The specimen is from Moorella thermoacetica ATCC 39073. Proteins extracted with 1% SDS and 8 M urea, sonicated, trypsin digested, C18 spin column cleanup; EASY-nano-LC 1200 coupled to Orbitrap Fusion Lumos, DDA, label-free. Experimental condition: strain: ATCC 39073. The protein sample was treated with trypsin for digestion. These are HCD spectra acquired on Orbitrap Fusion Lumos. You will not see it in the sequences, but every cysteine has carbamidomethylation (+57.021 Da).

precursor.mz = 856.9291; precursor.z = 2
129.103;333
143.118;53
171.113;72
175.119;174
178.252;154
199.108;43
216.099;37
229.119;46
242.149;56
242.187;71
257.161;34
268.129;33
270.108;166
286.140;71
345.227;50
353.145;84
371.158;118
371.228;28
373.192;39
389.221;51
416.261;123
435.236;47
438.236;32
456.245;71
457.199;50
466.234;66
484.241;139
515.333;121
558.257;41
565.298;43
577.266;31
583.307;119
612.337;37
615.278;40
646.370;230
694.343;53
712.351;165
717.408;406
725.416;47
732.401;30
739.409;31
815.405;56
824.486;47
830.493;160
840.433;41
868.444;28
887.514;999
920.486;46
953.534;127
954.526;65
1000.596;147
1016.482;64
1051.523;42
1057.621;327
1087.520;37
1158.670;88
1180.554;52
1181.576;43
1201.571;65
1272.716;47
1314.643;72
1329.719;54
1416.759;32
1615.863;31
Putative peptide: IDGILNASNPWEVER
Match confidence: 90%
PTMs: none | Monoisotopic mass: 1711.8529 Da | Precursor mass error: -5.4 ppm | Intensity explained: 10% | Cleavages seen: 8 of 14 | Stretches of unproven order: I1-D2, S8-N9, P10-E14
Labelled peaks:
ion	m/z
y1	175.12
b2	229.12
b3-H2O	268.13
b3	286.14
y6	815.41
y8	1016.48
y9	1087.52
y10	1201.57
y11	1314.64
Further peaks fit a co-eluting peptide: LKPGDTIVEPTSGNTGIGLAMVAAVR, 3+, precursor 856.47. Ions: b2 242.19, y3 345.23, y4 416.26, y5 515.33, b6 612.34, y6 646.37, y7 717.41, b7 725.42, b8 824.49, y8 830.49, y9 887.51, b9 953.53, y10 1000.60, y11 1057.62, y12 1158.67, y13 1272.72, y15 1416.76